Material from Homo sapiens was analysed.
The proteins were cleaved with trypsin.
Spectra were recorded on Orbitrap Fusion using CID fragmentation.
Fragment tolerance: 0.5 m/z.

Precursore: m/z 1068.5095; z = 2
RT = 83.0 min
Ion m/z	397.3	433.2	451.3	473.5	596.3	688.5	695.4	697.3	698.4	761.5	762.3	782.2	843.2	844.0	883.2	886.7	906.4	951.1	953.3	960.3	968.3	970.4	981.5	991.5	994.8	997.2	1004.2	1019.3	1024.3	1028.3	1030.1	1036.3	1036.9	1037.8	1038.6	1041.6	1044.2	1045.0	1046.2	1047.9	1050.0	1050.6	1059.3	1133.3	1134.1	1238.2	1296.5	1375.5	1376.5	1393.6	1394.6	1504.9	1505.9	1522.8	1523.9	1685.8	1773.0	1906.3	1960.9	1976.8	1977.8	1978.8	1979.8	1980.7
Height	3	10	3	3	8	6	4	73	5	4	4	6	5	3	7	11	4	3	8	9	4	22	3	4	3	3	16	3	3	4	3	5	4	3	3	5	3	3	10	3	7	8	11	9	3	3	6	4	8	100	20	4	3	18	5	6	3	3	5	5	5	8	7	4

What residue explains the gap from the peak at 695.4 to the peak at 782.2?
The residue mass of serine (S) is 87.0, which matches the gap of 86.8.

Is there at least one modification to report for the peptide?
Yes - acetylation on the N-terminus and a TMT 6/10/11-plex tag on K14.

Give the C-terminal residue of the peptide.
Arginine, written R.

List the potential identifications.
  [Acetyl]-SSFSYEPYYSTSYK[TMT6plex]R 0.99

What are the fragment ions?
433.2 b4-H2O, 596.3 b5-H2O, 695.4 y3, 697.3 y9++, 782.2 y4, 843.2 y11++, 883.2 y5, 886.7 y12++, 953.3 y6-NH3, 960.3 y13++, 970.4 y6, 1004.2 y14++, 1059.3 p-H2O++, 1133.3 y7, 1134.1 y7 iso1, 1296.5 y8, 1375.5 y9-H2O, 1376.5 y9-NH3, 1393.6 y9, 1394.6 y9 iso1, 1522.8 y10, 1523.9 y10 iso1, 1685.8 y11

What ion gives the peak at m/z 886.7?
Peak at m/z 886.7, assigned y12++: the last 12 residues (SYEPYYSTSYKR), charge 2+.